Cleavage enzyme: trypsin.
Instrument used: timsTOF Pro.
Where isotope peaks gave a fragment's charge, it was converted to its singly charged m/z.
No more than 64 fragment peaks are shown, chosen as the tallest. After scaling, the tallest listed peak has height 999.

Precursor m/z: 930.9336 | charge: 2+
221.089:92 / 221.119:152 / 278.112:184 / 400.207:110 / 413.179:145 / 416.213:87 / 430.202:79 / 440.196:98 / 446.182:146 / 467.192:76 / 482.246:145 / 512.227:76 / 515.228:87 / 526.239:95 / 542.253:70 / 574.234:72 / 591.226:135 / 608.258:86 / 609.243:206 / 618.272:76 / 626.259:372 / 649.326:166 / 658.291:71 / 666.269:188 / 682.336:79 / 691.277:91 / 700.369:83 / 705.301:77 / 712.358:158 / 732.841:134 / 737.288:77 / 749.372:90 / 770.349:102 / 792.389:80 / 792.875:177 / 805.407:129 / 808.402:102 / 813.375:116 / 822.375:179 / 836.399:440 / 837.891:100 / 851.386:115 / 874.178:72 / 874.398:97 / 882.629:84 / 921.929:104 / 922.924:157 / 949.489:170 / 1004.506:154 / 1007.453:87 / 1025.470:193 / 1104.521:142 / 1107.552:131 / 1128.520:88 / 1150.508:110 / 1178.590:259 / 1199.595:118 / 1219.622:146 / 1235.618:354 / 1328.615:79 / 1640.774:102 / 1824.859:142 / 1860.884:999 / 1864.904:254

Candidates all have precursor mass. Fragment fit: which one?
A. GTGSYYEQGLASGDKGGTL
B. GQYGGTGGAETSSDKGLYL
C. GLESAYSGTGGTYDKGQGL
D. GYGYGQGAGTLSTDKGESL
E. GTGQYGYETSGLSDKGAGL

D fits best.

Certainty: 99%
Peak identities: 221.089 b2, 278.112 b3, 608.258 b6-H2O, 626.259 b6, 682.336 y14²⁺, 737.288 b8-NH3, 749.372 y7, 792.389 y16²⁺, 836.399 y8, 921.929 precursor-H2O²⁺, 949.489 y9, 1007.453 b11-H2O, 1025.470 b11, 1107.552 y11, 1178.590 y12, 1235.618 y13, 1640.774 y17